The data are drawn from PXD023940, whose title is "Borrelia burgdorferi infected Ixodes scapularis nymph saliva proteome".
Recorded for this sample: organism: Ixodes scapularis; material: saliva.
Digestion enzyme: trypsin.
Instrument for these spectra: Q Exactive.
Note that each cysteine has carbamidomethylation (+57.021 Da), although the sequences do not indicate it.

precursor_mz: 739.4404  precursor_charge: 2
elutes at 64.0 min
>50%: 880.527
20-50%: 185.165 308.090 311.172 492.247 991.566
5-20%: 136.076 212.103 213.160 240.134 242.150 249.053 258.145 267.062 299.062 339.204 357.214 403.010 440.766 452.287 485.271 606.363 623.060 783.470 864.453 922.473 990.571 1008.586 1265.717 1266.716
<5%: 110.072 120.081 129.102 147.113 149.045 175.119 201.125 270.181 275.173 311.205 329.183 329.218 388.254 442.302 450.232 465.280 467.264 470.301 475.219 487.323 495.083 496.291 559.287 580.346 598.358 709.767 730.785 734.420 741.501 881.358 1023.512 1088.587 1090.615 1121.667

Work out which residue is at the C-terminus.
K, lysine.

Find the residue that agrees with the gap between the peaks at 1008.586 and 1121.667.
It works out to 113.081, which fits leucine or isoleucine (L/I) (residue mass 113.084).

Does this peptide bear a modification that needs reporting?
No modifications to list.

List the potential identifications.
IVGSIQPPAQVIQK 0.99

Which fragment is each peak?
mz,ion
129.10,y(1)-H2O
147.11,y(1)
185.17,a(2)
201.13,int(SI)
213.16,b(2)
242.15,int(IQ)
258.15,y(2)-NH3
270.18,b(3)
275.17,y(2)
311.17,int(SIQ-H2O)
329.18,int(SIQ)
329.22,a(4)
339.20,b(4)-H2O
357.21,b(4)
388.25,y(3)
440.77,y(8)++
442.30,a(5)
452.29,b(5)-H2O
470.30,b(5)
487.32,y(4)
496.29,y(9)-NH3++
580.35,b(6)-H2O
598.36,b(6)
606.36,int(PPAQVI)
783.47,y(7)
880.53,y(8)
991.57,b(10)
1008.59,y(9)
1090.62,b(11)
1121.67,y(10)
1265.72,y(12)
1266.72,y(12) 13C

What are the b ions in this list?
b2, b3, b4, b5, b6, b10 and b11.